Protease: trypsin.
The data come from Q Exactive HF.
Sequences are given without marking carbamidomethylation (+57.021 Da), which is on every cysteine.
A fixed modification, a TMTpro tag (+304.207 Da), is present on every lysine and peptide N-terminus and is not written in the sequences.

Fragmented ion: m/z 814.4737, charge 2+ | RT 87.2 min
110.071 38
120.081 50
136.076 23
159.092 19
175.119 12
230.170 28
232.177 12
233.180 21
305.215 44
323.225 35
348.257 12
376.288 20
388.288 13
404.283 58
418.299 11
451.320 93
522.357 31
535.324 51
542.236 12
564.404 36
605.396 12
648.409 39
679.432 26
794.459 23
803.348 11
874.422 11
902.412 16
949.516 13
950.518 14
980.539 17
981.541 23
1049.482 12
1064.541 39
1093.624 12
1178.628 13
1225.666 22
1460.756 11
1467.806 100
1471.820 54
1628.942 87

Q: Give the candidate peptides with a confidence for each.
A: VMIWDDLK, 99%

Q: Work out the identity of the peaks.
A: 159.092 is imm(W), 305.215 is whole tag, 376.288 is a1, 404.283 is b1, 451.320 is y1, 535.324 is b2, 564.404 is y2, 648.409 is b3, 679.432 is y3, 794.459 is y4, 949.516 is b5, 950.518 is b5 13C, 980.539 is y5, 1064.541 is b6, 1093.624 is y6

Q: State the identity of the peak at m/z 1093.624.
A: The ion at m/z 1093.624 is y6, corresponding to the last 6 residues (IWDDLK), charge 1+.